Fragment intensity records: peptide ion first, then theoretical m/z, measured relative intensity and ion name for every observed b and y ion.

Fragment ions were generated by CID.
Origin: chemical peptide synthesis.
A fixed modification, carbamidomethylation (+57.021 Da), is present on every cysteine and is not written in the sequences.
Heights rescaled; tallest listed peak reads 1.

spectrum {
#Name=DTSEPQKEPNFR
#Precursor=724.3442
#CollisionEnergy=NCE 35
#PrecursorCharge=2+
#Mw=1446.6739
(217.082, 0.01) "b2"
(304.114, 0.01) "b3"
(322.187, 0.02) "y2"
(433.157, 0.02) "b4"
(436.230, 0.03) "y3"
(458.206, 0.01) "b8++"
(459.743, 0.01) "y7++"
(508.270, 0.89) "y8++"
(530.209, 0.01) "b5"
(533.283, 1.00) "y4"
(563.754, 0.13) "b10++"
(572.791, 0.06) "y9++"
(637.288, 0.01) "b11++"
(658.268, 0.12) "b6"
(662.326, 0.55) "y5"
(666.831, 0.82) "y11++"
(786.363, 0.03) "b7"
(790.421, 0.33) "y6"
(915.405, 0.36) "b8"
(918.479, 0.08) "y7"
(1012.458, 0.01) "b9"
(1015.532, 0.95) "y8"
(1126.501, 0.02) "b10"
(1144.575, 0.03) "y9"
(1231.607, 0.03) "y10"
(1273.570, 0.03) "b11"
}

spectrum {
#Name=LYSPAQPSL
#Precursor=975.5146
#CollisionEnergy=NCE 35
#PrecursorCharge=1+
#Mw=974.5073
(277.155, 0.01) "b2"
(316.187, 0.04) "y3"
(364.187, 0.01) "b3"
(444.245, 0.05) "y4"
(461.239, 0.01) "b4"
(515.282, 0.01) "y5"
(532.277, 0.03) "b5"
(612.335, 0.65) "y6"
(660.335, 1.00) "b6"
(699.367, 0.51) "y7"
(757.388, 0.04) "b7"
(844.420, 0.09) "b8"
(862.430, 0.01) "y8"
}

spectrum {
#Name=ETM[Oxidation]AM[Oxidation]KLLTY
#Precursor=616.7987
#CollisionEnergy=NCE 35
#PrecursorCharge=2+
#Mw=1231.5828
(182.081, 0.15) "y1"
(231.098, 0.04) "b2"
(283.129, 1.00) "y2"
(319.200, 0.01) "y5++"
(378.133, 0.03) "b3"
(392.717, 0.01) "y6++"
(396.213, 0.04) "y3"
(419.196, 0.02) "b7++"
(428.236, 0.12) "y7++"
(449.170, 0.07) "b4"
(475.738, 0.07) "b8++"
(501.754, 0.03) "y8++"
(552.277, 0.01) "y9++"
(596.205, 0.05) "b5"
(637.392, 0.04) "y5"
(724.300, 0.01) "b6"
(784.427, 0.69) "y6"
(837.384, 0.05) "b7"
(855.464, 0.03) "y7"
(950.469, 0.66) "b8"
(1002.500, 0.04) "y8"
(1051.516, 0.21) "b9"
(1103.547, 0.01) "y9"
}

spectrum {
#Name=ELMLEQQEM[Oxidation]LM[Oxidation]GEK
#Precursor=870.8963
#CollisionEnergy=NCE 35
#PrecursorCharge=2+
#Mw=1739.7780
(243.134, 0.01) "b2"
(276.155, 0.01) "y2"
(333.177, 0.34) "y3"
(374.174, 0.23) "b3"
(435.191, 0.01) "y7++"
(480.212, 0.32) "y4"
(487.258, 0.08) "b4"
(499.220, 0.03) "y8++"
(563.249, 0.07) "y9++"
(593.296, 0.44) "y5"
(616.301, 0.21) "b5"
(627.771, 0.10) "y10++"
(684.313, 0.57) "y11++"
(740.332, 0.62) "y6"
(744.360, 0.15) "b6"
(749.833, 0.76) "y12++"
(806.375, 0.16) "y13++"
(997.433, 0.77) "y8"
(1001.461, 0.20) "b8"
(1125.491, 1.00) "y9"
(1148.496, 0.17) "b9"
(1254.534, 0.93) "y10"
(1261.580, 0.19) "b10"
(1367.618, 0.25) "y11"
(1408.616, 0.35) "b11"
(1465.637, 0.02) "b12"
(1498.659, 0.05) "y12"
(1594.680, 0.27) "b13"
}

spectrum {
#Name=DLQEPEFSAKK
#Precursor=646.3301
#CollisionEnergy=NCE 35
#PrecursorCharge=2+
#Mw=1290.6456
(229.118, 0.06) "b2"
(275.208, 0.01) "y2"
(346.245, 0.01) "y3"
(355.198, 0.01) "y6++"
(357.177, 0.10) "b3"
(403.724, 0.04) "y7++"
(433.277, 0.05) "y4"
(468.245, 0.02) "y8++"
(486.219, 0.14) "b4"
(532.275, 0.14) "y9++"
(573.277, 0.01) "b10++"
(580.345, 0.08) "y5"
(583.272, 0.01) "b5"
(588.817, 0.37) "y10++"
(709.388, 0.02) "y6"
(712.315, 0.02) "b6"
(806.441, 1.00) "y7"
(859.383, 0.02) "b7"
(935.483, 0.36) "y8"
(946.415, 0.01) "b8"
(1017.452, 0.02) "b9"
(1063.542, 0.08) "y9"
(1145.547, 0.02) "b10"
}